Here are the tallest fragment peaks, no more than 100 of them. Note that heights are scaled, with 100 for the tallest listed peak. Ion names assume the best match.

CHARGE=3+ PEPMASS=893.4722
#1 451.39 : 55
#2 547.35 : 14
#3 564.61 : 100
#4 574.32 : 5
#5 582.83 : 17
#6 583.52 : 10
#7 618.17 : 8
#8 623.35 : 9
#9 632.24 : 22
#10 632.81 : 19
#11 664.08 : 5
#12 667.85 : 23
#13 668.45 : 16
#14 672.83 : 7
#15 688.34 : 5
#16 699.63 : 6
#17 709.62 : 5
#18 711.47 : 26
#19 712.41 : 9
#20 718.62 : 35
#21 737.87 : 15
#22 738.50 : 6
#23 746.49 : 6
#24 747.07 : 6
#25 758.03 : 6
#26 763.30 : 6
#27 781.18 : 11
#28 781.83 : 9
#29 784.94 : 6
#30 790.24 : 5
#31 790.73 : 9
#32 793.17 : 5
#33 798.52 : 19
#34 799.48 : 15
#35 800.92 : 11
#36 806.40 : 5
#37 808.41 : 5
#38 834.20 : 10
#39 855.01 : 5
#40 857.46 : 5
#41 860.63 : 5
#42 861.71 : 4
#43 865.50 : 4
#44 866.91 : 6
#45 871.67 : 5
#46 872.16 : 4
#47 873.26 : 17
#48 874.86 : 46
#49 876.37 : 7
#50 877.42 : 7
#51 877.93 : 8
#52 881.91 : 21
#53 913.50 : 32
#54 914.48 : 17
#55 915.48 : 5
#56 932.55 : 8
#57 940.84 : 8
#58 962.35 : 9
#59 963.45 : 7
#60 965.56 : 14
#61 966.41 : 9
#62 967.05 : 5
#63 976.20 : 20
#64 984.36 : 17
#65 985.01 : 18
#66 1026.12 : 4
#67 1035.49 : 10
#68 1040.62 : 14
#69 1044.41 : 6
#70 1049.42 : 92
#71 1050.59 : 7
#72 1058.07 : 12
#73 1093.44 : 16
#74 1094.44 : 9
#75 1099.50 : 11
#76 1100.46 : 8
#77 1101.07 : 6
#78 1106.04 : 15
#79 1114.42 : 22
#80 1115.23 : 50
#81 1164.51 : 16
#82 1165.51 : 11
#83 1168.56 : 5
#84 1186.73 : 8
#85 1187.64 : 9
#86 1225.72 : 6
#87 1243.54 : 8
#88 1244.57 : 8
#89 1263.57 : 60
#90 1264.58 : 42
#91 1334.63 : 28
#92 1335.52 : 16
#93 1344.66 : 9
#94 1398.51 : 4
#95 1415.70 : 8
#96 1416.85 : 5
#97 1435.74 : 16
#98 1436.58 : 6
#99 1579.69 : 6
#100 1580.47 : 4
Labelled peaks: {"y1": 451.39, "y2": 564.61, "y3": 711.47, "y4": 798.52, "y5": 913.50, "y6": 1099.50, "y7": 1186.73, "y8": 1243.54, "y9": 1344.66, "y10": 1415.70, "y11(2+)": 758.03, "b3": 574.32, "b7": 962.35, "b8": 1093.44, "b9": 1164.51, "b10": 1263.57, "b10(2+)": 632.24, "b11": 1334.63, "b11(2+)": 667.85, "b12": 1435.74, "b12(2+)": 718.62, "b13(2+)": 747.07, "b14": 1579.69, "b16(2+)": 940.84, "b17(2+)": 984.36, "b18(2+)": 1058.07, "b19(2+)": 1114.42, "y7-H2O": 1168.56, "y8-H2O": 1225.72, "b10-H2O(2+)": 623.35, "b13-H2O(2+)": 737.87, "y2-NH3 or b8(2+)": 547.35, "y3 iso1": 712.41, "y5 iso1": 914.48, "b7 iso1": 963.45, "b8 iso1": 1094.44, "y6 iso1": 1100.46, "b9 iso1": 1165.51, "y8 iso1": 1244.57, "b10 iso1": 1264.58, "b11 iso1": 1335.52, "y10 iso1": 1416.85, "b12 iso1": 1436.58}
Proposed sequence: (tmtpro)-LGVTDDGMAVATGSWDSFLK(tmtpro)
Probability: 99%
Formula: C107[13C]14H190N24[15N]4O37S | Calculated mass: 2677.3918 Da | Share of listed intensity explained: 54% | Backbone bonds with an ion: 14 of 19 | Cleavage: one end was not made by the enzyme | Residues whose order the peaks leave open: L1-V3, T4-G7

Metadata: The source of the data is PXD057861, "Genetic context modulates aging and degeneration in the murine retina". The sample analysed here came from Mus musculus. Protein cleavage by trypsin. Fragment spectra were generated by CID and measured on Orbitrap Eclipse. Low-resolution MS/MS; allow 0.5 m/z on fragment masses.